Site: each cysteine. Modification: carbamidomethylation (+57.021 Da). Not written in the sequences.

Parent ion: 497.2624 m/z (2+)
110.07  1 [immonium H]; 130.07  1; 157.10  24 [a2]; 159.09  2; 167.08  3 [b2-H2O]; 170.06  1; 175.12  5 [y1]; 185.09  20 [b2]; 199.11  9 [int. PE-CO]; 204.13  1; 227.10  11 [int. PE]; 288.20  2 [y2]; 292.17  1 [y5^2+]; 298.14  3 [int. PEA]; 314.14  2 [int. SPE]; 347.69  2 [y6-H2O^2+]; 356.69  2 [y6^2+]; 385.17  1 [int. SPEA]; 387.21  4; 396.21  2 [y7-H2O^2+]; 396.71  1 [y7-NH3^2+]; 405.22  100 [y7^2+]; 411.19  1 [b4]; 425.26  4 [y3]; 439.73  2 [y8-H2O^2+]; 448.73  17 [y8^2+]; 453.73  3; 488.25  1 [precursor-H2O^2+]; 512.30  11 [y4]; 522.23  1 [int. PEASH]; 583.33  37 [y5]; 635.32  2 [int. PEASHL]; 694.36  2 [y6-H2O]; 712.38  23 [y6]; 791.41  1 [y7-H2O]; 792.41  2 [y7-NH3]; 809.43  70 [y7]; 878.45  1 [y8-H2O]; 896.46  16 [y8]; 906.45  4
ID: PSPEASHLR
Estimated confidence: near certain
Mods: none | Chemical formula: C42H68N14O14 | Theoretical neutral mass: 992.5039 Da | Mass error: +6.3 ppm | Matched intensity: 96% | Backbone bonds with an ion: 8 of 8 | Organism: Homo sapiens

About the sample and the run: In terms of species, the sample is from Homo sapiens. The peptide ions were fragmented by HCD.